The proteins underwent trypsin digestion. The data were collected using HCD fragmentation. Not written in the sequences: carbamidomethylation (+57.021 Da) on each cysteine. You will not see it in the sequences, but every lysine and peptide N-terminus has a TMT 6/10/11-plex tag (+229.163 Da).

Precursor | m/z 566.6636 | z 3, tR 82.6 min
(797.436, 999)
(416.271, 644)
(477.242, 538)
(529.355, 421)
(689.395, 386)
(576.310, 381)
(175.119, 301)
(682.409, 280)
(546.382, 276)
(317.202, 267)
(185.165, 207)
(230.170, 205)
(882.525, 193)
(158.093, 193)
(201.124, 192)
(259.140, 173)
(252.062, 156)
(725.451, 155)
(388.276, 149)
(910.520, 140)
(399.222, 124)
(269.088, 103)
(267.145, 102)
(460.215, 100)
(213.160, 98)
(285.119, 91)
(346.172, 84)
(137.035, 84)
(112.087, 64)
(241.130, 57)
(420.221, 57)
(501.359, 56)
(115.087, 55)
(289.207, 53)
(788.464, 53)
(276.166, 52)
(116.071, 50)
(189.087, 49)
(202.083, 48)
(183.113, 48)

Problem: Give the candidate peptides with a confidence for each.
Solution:
#1 SVIH(ox)DIVLVGGSTR 0.90

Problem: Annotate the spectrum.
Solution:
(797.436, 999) b_5
(416.271, 644) b_2
(477.242, 538) y_5
(529.355, 421) b_3
(689.395, 386) y_7
(576.310, 381) y_6
(175.119, 301) y_1
(682.409, 280) b_4
(546.382, 276) ?
(317.202, 267) b_1
(185.165, 207) VI-CO internal
(230.170, 205) tag ion
(882.525, 193) a_6
(158.093, 193) y_1-NH3
(201.124, 192) ?
(259.140, 173) y_2-NH3
(252.062, 156) ?
(725.451, 155) ?
(388.276, 149) a_2
(910.520, 140) b_6
(399.222, 124) b_5++
(269.088, 103) H(ox)D internal
(267.145, 102) IH(ox) internal
(460.215, 100) y_5-NH3
(213.160, 98) VI internal
(285.119, 91) ?
(346.172, 84) y_3-NH3
(137.035, 84) ?
(112.087, 64) imm. R-NH3
(241.130, 57) ?
(420.221, 57) y_4
(501.359, 56) a_3
(115.087, 55) ?
(289.207, 53) a_1
(788.464, 53) y_8
(276.166, 52) y_2
(116.071, 50) ?
(189.087, 49) ST internal
(202.083, 48) GGS internal
(183.113, 48) ?

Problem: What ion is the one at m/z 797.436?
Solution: m/z 797.436 represents b_5, namely the first 5 residues (SVIHD), charge 1+.